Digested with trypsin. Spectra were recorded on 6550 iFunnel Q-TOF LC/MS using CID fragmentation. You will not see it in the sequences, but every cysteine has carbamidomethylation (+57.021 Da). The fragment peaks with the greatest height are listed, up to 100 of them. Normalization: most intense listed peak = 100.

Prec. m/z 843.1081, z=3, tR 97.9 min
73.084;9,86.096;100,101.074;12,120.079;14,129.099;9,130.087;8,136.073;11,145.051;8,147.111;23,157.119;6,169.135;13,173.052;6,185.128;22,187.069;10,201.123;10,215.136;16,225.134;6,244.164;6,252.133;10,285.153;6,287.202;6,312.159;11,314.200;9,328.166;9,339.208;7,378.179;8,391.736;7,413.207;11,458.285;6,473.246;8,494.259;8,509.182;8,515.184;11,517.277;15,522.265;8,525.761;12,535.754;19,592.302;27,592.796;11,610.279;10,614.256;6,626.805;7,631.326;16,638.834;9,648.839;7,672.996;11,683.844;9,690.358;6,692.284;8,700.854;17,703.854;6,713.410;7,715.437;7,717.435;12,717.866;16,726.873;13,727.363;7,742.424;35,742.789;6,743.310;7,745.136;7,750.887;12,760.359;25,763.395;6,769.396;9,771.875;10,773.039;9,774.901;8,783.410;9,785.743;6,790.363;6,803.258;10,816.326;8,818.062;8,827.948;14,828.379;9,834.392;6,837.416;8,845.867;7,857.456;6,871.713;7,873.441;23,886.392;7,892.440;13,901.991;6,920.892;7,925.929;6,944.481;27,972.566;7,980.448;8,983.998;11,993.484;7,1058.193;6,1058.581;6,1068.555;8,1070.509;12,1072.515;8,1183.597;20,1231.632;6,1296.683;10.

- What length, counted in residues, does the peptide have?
  The peptide is 22 residues long.

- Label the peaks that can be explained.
  86.096: Imm-L/I | 944.481: y8 | 592.302: b10++ | 760.359: y6 | 873.441: y7 | 147.111: y1 | 185.128: b2 | 1183.597: b10 | 535.754: b9++ | 631.326: y5 | 517.277: y4 | 120.079: Imm-F | 827.948: b15++ | 726.873: b13-H2O++ | 1070.509: b9 | 1296.683: b11 | 828.379: b7 | 783.410: b14-H2O++ | 837.416: p-NH3+++ | 130.087: y1-NH3 | 648.839: b11++ | 1231.632: y11

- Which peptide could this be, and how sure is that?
  1. IAEFHTELELLSSIALENPCIK [0.99]

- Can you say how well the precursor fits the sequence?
  Error in ppm: -0.6 (calculated m/z 843.1086).

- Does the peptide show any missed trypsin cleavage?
  Missed cleavages: none.